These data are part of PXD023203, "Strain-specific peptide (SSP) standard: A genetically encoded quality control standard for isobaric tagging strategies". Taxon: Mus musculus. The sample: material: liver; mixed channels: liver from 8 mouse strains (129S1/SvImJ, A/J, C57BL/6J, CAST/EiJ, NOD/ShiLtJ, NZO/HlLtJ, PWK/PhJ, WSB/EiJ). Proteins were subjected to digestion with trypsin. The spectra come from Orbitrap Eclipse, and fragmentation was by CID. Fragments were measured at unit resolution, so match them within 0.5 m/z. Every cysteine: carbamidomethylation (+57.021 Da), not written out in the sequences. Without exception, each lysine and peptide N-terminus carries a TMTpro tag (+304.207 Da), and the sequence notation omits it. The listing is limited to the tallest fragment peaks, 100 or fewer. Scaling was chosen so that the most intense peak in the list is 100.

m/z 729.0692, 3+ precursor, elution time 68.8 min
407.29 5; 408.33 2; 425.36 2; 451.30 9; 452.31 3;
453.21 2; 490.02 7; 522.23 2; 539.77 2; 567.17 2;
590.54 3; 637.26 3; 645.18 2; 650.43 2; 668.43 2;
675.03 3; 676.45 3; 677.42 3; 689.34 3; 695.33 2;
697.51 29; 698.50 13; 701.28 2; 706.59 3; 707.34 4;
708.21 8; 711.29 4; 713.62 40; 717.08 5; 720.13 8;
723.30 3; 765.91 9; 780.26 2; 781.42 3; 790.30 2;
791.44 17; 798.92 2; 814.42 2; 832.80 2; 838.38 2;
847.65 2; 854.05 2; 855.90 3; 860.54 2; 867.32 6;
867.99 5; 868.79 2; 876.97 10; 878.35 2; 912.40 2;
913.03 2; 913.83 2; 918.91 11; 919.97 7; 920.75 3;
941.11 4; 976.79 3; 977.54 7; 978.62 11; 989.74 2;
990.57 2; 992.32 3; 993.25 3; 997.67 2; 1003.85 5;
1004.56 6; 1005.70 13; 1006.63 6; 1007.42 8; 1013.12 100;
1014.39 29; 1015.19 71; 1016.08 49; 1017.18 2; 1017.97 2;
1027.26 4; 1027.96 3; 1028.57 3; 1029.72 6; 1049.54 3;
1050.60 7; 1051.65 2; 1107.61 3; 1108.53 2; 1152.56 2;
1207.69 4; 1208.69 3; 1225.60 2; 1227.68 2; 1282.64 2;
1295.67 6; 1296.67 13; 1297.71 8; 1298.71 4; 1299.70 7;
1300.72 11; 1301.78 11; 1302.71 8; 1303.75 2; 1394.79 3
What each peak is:
m/z 451.30: y1 +K
m/z 978.62: y5
m/z 1107.61: y6 +E
m/z 1394.79: y9 +SVT
m/z 798.92: y11++ +SD
m/z 855.90: y12++ +N
m/z 676.45: b4
m/z 791.44: b5 +D
m/z 977.54: b7 +SV
m/z 1207.69: b9 +TE
m/z 867.99: b13++
m/z 452.31: y1 isotope
m/z 1108.53: y6 isotope
Best match: GLNSDSVTEET[+27.9949]LRK, probability 0.40